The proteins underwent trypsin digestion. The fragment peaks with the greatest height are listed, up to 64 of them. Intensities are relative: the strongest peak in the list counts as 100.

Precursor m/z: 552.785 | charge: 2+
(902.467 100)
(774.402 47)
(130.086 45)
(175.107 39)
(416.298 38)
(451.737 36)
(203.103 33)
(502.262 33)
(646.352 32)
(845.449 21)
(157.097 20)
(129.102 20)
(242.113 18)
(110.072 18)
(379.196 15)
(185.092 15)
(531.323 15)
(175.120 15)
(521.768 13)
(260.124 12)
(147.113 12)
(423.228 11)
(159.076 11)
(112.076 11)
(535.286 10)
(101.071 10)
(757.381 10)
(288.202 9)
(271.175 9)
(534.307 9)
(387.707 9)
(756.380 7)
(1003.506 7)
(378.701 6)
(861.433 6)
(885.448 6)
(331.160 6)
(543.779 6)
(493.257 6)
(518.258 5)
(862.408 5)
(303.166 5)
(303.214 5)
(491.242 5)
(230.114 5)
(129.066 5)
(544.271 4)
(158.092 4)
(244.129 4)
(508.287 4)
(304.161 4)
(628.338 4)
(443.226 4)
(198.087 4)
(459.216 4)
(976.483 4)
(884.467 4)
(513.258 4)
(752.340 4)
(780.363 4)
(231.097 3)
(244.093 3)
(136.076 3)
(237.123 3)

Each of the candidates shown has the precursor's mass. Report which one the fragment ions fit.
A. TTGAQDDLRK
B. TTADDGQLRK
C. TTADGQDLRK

Answer: A
How many b and y ions match? 17 for A, 8 for B and 9 for C.

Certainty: very high, 99%
Peak assignments: 101.071: Q immonium, 129.066: GA internal, 129.102: y1-H2O, 130.086: y1-NH3, 147.113: y1, 159.076: TG internal, 175.107: a2, 185.092: b2-H2O, 203.103: b2, 230.114: TGA internal, 242.113: b3-H2O, 244.093: QD internal, 260.124: b3, 303.166: a4, 303.214: y2, 331.160: b4, 378.701: y6-H2O²⁺, 379.196: y6-NH3²⁺, 387.707: y6²⁺, 416.298: y3, 423.228: y7²⁺, 443.226: y8-NH3²⁺, 451.737: y8²⁺, 459.216: b5, 493.257: y9-H2O²⁺, 502.262: y9²⁺, 531.323: y4, 543.779: precursor-H2O²⁺, 544.271: precursor-NH3²⁺, 628.338: y5-H2O, 646.352: y5, 757.381: y6-NH3, 774.402: y6, 845.449: y7, 884.467: y8-H2O, 885.448: y8-NH3, 902.467: y8, 1003.506: y9